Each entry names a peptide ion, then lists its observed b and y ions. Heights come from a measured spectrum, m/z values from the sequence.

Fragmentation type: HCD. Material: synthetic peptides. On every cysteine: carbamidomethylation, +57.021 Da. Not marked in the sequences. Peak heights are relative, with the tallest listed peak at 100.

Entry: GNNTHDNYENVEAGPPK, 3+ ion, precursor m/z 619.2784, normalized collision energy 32
* 147.1128 -> 6 (y1)
* 172.0717 -> 11 (b2)
* 199.6235 -> 2 (y4(2+))
* 244.1656 -> 20 (y2)
* 341.2183 -> 76 (y3)
* 349.1976 -> 1 (y7(2+))
* 387.1623 -> 2 (b4)
* 398.2398 -> 57 (y4)
* 458.6808 -> 5 (b8(2+))
* 469.2769 -> 69 (y5)
* 523.2021 -> 4 (b9(2+))
* 524.2212 -> 5 (b5)
* 580.2236 -> 5 (b10(2+))
* 598.3195 -> 100 (y6)
* 629.7578 -> 5 (b11(2+))
* 639.2481 -> 10 (b6)
* 697.3879 -> 37 (y7)
* 735.3364 -> 4 (y13(2+))
* 753.2911 -> 25 (b7)
* 785.8602 -> 2 (y14(2+))
* 811.4308 -> 65 (y8)
* 842.8817 -> 3 (y15(2+))
* 916.3544 -> 25 (b8)
* 940.4734 -> 15 (y9)
* 1045.3970 -> 17 (b9)
* 1103.5367 -> 2 (y10)
* 1159.4399 -> 17 (b10)
* 1258.5083 -> 2 (b11)

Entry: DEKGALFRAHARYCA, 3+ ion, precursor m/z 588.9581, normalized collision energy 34
* 245.0768 -> 5 (b2)
* 250.0856 -> 2 (y2)
* 430.1932 -> 1 (b4)
* 502.7458 -> 1 (y8(2+))
* 576.2800 -> 6 (y9(2+))
* 632.8220 -> 11 (y10(2+))
* 640.2872 -> 3 (y5)
* 668.3406 -> 12 (y11(2+))
* 696.8513 -> 100 (y12(2+))
* 760.8988 -> 22 (y13(2+))
* 777.3461 -> 2 (y6)
* 825.4201 -> 2 (y14(2+))
* 848.3832 -> 3 (y7)

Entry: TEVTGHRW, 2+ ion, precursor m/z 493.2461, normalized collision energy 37
* 205.0972 -> 3 (y1)
* 231.0975 -> 89 (b2)
* 278.1429 -> 5 (y4(2+))
* 328.6668 -> 9 (y5(2+))
* 330.1660 -> 4 (b3)
* 361.1983 -> 10 (y2)
* 378.2010 -> 6 (y6(2+))
* 442.7223 -> 2 (y7(2+))
* 498.2572 -> 10 (y3)
* 555.2786 -> 50 (y4)
* 656.3263 -> 100 (y5)
* 755.3947 -> 83 (y6)
* 884.4373 -> 9 (y7)

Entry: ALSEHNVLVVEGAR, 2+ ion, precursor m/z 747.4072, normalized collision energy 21
* 303.1775 -> 27 (y3)
* 432.2201 -> 18 (y4)
* 531.2885 -> 27 (y5)
* 538.2620 -> 26 (b5)
* 547.3093 -> 56 (y10(2+))
* 611.8306 -> 22 (y11(2+))
* 630.3569 -> 11 (y6)
* 652.3049 -> 15 (b6)
* 655.3466 -> 100 (y12(2+))
* 743.4410 -> 48 (y7)
* 751.3734 -> 38 (b7)
* 842.5094 -> 22 (y8)
* 864.4574 -> 30 (b8)
* 956.5524 -> 32 (y9)
* 963.5258 -> 18 (b9)
* 1062.5942 -> 23 (b10)
* 1093.6113 -> 17 (y10)
* 1191.6368 -> 23 (b11)

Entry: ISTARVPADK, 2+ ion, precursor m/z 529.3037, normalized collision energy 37
* 147.1128 -> 36 (y1)
* 201.1234 -> 16 (b2)
* 262.1397 -> 30 (y2)
* 314.6925 -> 1 (b6(2+))
* 333.1768 -> 6 (y3)
* 429.2456 -> 11 (y8(2+))
* 430.2296 -> 29 (y4)
* 472.7616 -> 27 (y9(2+))
* 529.3093 -> 74 (b5)
* 628.3777 -> 14 (b6)
* 685.3992 -> 6 (y6)
* 725.4304 -> 2 (b7)
* 756.4363 -> 14 (y7)
* 796.4676 -> 18 (b8)
* 857.4839 -> 46 (y8)
* 911.4945 -> 45 (b9)
* 944.5160 -> 100 (y9)

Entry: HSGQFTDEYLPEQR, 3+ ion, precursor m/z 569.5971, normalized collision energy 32
* 175.1190 -> 5 (y1)
* 225.0982 -> 3 (b2)
* 265.1401 -> 22 (y4(2+))
* 303.1775 -> 17 (y2)
* 321.6821 -> 3 (y5(2+))
* 329.6508 -> 3 (b6(2+))
* 410.1783 -> 11 (b4)
* 432.2201 -> 6 (y3)
* 451.6856 -> 1 (b8(2+))
* 529.2729 -> 100 (y4)
* 557.2466 -> 11 (b5)
* 642.3569 -> 18 (y5)
* 658.2944 -> 5 (b6)
* 773.3213 -> 12 (b7)
* 805.4203 -> 10 (y6)
* 902.3639 -> 25 (b8)
* 934.4629 -> 3 (y7)
* 1049.4899 -> 4 (y8)
* 1065.4272 -> 14 (b9)
* 1178.5112 -> 2 (b10)

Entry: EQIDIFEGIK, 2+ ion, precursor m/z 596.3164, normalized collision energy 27
* 147.1128 -> 14 (y1)
* 258.1085 -> 48 (b2)
* 260.1969 -> 3 (y2)
* 317.2183 -> 23 (y3)
* 371.1925 -> 4 (b3)
* 446.2609 -> 20 (y4)
* 467.7658 -> 12 (y8(2+))
* 486.2195 -> 2 (b4)
* 531.7951 -> 2 (y9(2+))
* 593.3293 -> 90 (y5)
* 706.4134 -> 34 (y6)
* 821.4404 -> 100 (y7)
* 934.5244 -> 62 (y8)